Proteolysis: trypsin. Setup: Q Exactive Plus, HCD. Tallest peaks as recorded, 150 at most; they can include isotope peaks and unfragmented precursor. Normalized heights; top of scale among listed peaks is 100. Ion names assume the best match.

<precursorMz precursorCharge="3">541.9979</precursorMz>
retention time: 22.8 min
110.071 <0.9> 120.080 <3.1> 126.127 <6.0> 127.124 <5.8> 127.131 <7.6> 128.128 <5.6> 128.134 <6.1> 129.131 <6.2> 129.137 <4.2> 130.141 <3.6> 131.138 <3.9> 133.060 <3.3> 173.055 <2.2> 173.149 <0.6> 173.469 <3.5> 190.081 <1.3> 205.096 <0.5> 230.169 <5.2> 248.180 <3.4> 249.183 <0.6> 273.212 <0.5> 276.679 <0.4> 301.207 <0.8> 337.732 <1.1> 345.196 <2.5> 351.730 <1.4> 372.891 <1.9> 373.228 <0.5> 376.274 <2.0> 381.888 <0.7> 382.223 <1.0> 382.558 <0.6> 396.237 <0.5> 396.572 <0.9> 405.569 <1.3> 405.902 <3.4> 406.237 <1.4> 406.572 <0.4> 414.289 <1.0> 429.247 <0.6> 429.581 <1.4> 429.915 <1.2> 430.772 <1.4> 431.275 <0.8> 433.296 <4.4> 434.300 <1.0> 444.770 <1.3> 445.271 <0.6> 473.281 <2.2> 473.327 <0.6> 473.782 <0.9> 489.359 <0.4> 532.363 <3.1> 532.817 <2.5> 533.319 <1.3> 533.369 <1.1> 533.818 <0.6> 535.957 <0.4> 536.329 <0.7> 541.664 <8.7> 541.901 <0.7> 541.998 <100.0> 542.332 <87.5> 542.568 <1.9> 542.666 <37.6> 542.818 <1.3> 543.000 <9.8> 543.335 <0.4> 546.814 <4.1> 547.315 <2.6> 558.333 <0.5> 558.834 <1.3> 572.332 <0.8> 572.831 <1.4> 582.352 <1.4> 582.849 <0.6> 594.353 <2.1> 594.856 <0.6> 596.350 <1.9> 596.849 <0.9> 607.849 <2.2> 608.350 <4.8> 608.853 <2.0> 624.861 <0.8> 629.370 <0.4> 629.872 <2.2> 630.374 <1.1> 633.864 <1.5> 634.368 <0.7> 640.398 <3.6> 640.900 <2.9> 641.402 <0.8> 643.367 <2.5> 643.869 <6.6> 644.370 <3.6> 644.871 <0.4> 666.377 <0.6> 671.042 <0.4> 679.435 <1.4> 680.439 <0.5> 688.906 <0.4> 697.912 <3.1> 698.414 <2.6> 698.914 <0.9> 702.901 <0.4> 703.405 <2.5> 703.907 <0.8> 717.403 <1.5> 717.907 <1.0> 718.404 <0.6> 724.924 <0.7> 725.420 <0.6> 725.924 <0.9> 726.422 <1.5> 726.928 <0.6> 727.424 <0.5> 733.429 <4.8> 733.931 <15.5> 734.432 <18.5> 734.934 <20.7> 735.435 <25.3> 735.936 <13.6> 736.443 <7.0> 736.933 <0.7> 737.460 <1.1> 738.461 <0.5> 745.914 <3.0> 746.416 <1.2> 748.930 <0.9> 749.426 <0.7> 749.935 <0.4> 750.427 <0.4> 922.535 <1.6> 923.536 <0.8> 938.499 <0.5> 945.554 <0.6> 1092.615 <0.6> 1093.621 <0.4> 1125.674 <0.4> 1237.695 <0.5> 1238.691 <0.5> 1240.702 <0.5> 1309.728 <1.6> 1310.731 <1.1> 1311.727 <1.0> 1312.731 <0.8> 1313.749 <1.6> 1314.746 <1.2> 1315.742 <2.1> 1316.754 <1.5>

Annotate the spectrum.
y1 +K(tmt) 376.274
y2 +G 433.296
y3 +V 532.363
y4 +F 679.435
y6 +WG 922.535
y7 2+ +K(tmt) 640.398
b1 +(tmt)-D 345.196
b2 2+ +K(tmt) 351.730
b3 2+ +W 444.770
b4 +G 945.554
b4 2+ 473.281
b5 +F 1092.615
b5 2+ 546.814
b6 2+ +V 596.350
b7 2+ +G 624.861
parent-NH3 3+ 536.329
parent 3+ 541.998
imm(F) 120.080
intact tag 230.169
tag reporter 126.127
tag reporter 127.124
tag reporter 127.131
tag reporter 128.128
tag reporter 128.134
tag reporter 129.131
tag reporter 129.137
tag reporter 130.141
tag reporter 131.138
y2 isotope 434.300
b3 2+ isotope 445.271
b4 2+ isotope 473.782
y3 isotope 533.369
parent 3+ isotope 542.332
parent 3+ 2nd isotope 542.666
parent 3+ 3rd isotope 543.000
b5 2+ isotope 547.315
b6 2+ isotope 596.849
y7 2+ isotope 640.900
y7 2+ 2nd isotope 641.402
y4 isotope 680.439
y6 isotope 923.536
b5 isotope 1093.621

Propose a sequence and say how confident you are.
(tmt)-DK(tmt)WGFVGK(tmt) (99%)